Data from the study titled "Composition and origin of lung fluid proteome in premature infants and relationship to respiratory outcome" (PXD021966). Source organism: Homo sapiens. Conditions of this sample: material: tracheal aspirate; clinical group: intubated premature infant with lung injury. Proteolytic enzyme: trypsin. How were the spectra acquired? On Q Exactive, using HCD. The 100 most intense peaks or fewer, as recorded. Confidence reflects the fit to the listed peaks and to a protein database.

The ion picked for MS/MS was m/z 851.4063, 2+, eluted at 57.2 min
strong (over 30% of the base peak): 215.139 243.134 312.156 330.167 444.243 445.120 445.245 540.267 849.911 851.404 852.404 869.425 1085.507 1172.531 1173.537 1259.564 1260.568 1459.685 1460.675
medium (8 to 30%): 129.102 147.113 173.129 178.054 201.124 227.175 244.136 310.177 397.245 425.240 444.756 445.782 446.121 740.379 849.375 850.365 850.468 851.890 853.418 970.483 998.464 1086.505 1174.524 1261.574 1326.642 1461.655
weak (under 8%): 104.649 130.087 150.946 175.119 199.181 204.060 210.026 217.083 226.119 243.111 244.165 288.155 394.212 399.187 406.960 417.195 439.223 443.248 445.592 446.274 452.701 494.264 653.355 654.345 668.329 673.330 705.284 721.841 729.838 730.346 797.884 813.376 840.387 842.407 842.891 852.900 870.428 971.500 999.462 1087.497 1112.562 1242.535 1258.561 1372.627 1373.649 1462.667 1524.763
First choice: IESLSSSEESITEYK (0.99)
Mods: none | Formula: C72H116N16O31 | Calculated monoisotopic mass: 1700.7992 Da | Explained intensity: 60% | Bond coverage: 13 of 14 | Protein match: Beta-casein (CSN2, P05814) | Location: 19-33 | Species: Homo sapiens | Observed mass: 1700.798 Da
Assigned peaks: 147.113 [y1 +K], 310.177 [y2 +Y], 439.223 [y3 +E], 540.267 [y4 +T], 653.355 [y5 +I], 740.379 [y6 +S], 869.425 [y7 +E], 998.464 [y8 +E], 1085.507 [y9 +S], 1172.531 [y10 +S], 1259.564 [y11 +S], 1459.685 [y13 +SL], 730.346 [y13^2], 243.134 [b2 +IE], 330.167 [b3 +S], 443.248 [b4 +L], 129.102 [y1-H2O], 130.087 [y1-NH3], 1242.535 [y11-NH3], 721.841 [y13-NH3^2], 312.156 [b3-H2O], 425.240 [b4-H2O], 215.139 [a2], 842.407 [precursor-H2O^2], 842.891 [precursor-NH3^2], 851.404 [precursor^2], 173.129 [internal-SL-CO], 201.124 [internal-SL], 217.083 [internal-ES], 288.155 [internal-SLS], 417.195 [internal-ESLS], 244.136 [b2+i], 870.428 [y7+i], 999.462 [y8+i], 1086.505 [y9+i], 1173.537 [y10+i], 1260.568 [y11+i], 1261.574 [y11+2i]